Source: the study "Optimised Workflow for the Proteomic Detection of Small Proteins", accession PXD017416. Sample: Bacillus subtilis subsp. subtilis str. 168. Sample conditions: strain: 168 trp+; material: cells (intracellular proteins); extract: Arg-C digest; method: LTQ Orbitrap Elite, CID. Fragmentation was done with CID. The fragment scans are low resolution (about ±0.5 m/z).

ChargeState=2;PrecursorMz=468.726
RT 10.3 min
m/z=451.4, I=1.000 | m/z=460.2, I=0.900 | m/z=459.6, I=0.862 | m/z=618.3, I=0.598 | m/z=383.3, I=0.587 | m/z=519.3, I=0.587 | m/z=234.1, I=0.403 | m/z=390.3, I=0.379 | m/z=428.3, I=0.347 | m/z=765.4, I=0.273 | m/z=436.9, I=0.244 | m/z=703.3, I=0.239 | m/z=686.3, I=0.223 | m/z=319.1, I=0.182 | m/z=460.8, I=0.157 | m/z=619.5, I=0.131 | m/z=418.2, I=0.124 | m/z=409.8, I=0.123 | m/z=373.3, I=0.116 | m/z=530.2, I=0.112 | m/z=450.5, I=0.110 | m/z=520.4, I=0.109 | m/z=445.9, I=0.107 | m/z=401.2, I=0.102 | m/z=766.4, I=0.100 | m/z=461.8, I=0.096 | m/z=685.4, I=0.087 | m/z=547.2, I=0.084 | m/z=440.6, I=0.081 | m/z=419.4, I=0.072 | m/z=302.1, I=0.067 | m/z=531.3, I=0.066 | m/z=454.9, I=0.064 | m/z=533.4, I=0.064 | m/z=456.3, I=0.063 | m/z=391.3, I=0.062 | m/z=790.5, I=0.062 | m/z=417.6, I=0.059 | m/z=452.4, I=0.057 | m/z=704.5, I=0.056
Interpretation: GNM(ox)VEGVSK, firm, 99%
Modifications: oxidation on M3; Elemental formula: C37H65N11O15S; Intensity explained: 60%; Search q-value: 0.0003; Protein match: Large ribosomal subunit protein uL6 (rplF, P46898); Position in protein: 74-82; Observed mass: 935.437 Da; Specificity: one end was not made by the enzyme
Marked peaks:
- y2, 234.1
- b3-NH3, 302.1
- b3, 319.1
- y4-NH3, 373.3
- y7++, 383.3
- y4, 390.3
- y4 isotope, 391.3
- b4-NH3, 401.2
- b4, 418.2
- p-H2O++, 460.2
- y5, 519.3
- y5 isotope, 520.4
- b5-NH3, 530.2
- b5, 547.2
- y6, 618.3
- y6 isotope, 619.5
- b7-NH3, 686.3
- b7, 703.3
- b7 isotope, 704.5
- y7, 765.4
- y7 isotope, 766.4
- b8, 790.5